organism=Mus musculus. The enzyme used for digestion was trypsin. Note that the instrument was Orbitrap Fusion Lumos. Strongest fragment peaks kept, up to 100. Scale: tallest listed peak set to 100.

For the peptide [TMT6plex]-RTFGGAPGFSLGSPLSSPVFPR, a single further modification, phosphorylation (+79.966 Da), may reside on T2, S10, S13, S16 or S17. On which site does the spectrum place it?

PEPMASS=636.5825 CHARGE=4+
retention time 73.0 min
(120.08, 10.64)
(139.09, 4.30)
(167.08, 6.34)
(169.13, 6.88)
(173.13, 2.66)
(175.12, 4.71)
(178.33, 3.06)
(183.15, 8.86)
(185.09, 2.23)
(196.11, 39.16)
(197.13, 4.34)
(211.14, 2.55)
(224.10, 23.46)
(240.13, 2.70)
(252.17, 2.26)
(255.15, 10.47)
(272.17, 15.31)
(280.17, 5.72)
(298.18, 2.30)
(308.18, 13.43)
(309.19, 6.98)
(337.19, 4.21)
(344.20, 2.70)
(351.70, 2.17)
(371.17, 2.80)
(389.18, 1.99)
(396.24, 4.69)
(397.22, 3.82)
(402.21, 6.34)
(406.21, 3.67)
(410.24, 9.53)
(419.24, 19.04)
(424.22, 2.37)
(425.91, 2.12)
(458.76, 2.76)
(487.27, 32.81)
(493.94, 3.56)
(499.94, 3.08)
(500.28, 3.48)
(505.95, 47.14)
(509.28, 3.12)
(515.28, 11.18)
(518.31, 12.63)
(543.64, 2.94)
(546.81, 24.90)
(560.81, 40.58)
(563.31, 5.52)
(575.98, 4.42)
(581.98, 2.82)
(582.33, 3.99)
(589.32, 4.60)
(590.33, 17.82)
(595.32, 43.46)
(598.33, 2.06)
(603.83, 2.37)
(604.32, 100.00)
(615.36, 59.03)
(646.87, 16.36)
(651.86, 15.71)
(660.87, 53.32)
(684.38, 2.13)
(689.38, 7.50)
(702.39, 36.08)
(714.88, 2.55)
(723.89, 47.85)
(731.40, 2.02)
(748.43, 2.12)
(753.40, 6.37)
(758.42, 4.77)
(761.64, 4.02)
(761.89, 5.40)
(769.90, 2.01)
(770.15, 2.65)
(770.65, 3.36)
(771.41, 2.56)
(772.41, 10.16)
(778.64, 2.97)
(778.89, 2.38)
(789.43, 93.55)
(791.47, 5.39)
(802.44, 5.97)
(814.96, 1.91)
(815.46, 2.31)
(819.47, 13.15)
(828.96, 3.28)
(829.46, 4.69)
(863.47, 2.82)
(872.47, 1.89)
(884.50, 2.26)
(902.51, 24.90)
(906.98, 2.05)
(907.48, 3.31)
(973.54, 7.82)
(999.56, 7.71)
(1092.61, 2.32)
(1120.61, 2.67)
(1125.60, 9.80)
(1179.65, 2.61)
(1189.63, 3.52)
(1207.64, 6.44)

The evidence from b10^2+ at 604.32, b11^2+ at 660.87 and b12^2+ at 689.38 fits S13 and not S10. Looking at y7 at 789.43, y8 at 902.51 and y9 at 999.56, the match is with S13, not with S16. What is seen for y6 at 702.39, y7 at 789.43 and y8 at 902.51 fits S13 and does not fit S17. The modification is located at S13, i.e. [TMT6plex]-RTFGGAPGFSLGS[Phospho]PLSSPVFPR.

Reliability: 99%
Annotation: 120.08: Imm-F, 167.08: int(SP-18), 169.13: int(PV-28), 175.12: y1, 183.15: int(PL-28), 185.09: int(SP), 197.13: int(PV), 211.14: int(PL), 255.15: y2-17, 272.17: y2, 280.17: int(PLS-18), 298.18: int(PLS), 308.18: y5^2+, 344.20: int(PVF), 351.70: y6^2+, 389.18: int(PGFS), 402.21: y3-17, 410.24: b6^2+, 419.24: y3, 458.76: b7^2+, 487.27: b8^2+, 500.28: y9^2+, 518.31: y4, 560.81: b9^2+, 563.31: y11-98^2+, 595.32: b10-18^2+, 598.33: y5-17, 604.32: b10^2+, 615.36: y5, 651.86: b11-18^2+, 660.87: b11^2+, 684.38: y6-18, 689.38: b12^2+, 702.39: y6, 723.89: b13-98^2+, 731.40: b5-17, 748.43: b5, 771.41: y7-18, 772.41: b14-98^2+, 789.43: y7, 791.47: a6, 802.44: b6-17, 819.47: b6, 828.96: b15-98^2+, 829.46: b15-98^2+ iso1, 872.47: b16-98^2+, 884.50: y8-18, 902.51: y8, 973.54: b8, 999.56: y9, 1092.61: a9, 1120.61: b9, 1125.60: y11-98, 1179.65: a10, 1189.63: b10-18, 1207.64: b10